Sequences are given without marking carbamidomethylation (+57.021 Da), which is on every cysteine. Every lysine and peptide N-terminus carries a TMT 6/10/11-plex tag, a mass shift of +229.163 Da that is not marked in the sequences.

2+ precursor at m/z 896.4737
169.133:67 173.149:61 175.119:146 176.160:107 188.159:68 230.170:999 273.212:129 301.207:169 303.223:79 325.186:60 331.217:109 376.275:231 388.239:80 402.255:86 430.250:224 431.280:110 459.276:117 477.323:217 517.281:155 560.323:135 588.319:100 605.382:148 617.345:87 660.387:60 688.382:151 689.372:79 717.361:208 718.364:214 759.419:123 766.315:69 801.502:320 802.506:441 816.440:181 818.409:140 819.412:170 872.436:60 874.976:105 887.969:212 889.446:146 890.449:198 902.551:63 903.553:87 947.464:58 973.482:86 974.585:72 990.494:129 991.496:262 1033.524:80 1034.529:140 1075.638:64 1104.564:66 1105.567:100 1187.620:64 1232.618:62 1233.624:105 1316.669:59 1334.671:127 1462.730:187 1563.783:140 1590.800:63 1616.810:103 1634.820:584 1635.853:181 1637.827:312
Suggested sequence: TGATGAAGPVSSSSIGSR (firm, 99%)
Mods: only the fixed ones
Formula: C70[13C]4H127N22[15N]O28
Calculated monoisotopic mass: 1790.9325 Da
Precursor error: +0.2 ppm
Neutral mass: 1790.933 Da
Residues the ladder does not order: P9-S17
Ion assignments:
y1: 175.12
intact tag: 230.17
a1: 303.22
b1: 331.22
b2: 388.24
a3: 431.28
b3: 459.28
b4: 560.32
b5: 617.35
a6: 660.39
b6: 688.38
b7: 759.42
b8: 816.44
y11: 1033.52
y12: 1104.56
y14: 1232.62

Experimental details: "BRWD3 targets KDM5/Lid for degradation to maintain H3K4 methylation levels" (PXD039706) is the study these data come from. Sampled organism(s): Drosophila melanogaster. Sample details: material: embryos; time: 18-24 h after egg laying; extract: anti-HA immunoprecipitation; mixed conditions: BRWD3-HA IP and Oregon-R control IP, 3 replicates each. The peptides come from proteins digested with trypsin. MS instrument: Orbitrap Fusion | fragmentation: HCD.